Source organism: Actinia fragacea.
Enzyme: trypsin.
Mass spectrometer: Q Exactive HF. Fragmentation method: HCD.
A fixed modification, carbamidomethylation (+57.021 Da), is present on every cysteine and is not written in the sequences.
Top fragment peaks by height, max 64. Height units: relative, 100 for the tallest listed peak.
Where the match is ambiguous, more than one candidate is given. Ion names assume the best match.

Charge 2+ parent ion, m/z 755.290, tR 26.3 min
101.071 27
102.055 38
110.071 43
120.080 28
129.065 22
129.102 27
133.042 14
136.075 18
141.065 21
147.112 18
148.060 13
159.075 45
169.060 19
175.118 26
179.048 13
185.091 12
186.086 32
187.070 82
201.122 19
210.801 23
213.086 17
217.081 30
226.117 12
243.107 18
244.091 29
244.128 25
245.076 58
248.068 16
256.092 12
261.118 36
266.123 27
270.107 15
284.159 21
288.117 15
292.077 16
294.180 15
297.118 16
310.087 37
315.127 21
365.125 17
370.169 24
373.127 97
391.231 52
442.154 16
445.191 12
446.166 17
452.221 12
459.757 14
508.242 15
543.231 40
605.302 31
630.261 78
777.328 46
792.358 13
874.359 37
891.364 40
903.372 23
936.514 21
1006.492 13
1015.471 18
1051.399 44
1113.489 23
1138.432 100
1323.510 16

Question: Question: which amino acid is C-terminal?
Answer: Cysteine (C).

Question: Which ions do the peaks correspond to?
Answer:
101.071: immonium Q
102.055: immonium E
110.071: immonium H
120.080: immonium F
133.042: immonium C(cam)
159.075: a2
169.060: b2-H2O
179.048: y1
186.086: GQ internal
187.070: b2
244.091: b3
248.068: SC internal
297.118: EGQ-H2O internal
315.127: EGQ internal
373.127: y3
442.154: b5-NH3
543.231: y5
630.261: y6
777.328: y7
891.364: y8
1051.399: y9
1138.432: y10
1323.510: y12

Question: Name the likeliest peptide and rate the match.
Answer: GEGQSCNFSGLHGC
Estimated probability: 99%

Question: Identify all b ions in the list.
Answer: b2 and b3.

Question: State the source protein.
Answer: Uncharacterized protein LOC116296194 (LOC116296194, A0A6P8HUF2, Actinia tenebrosa), residues 56 to 69.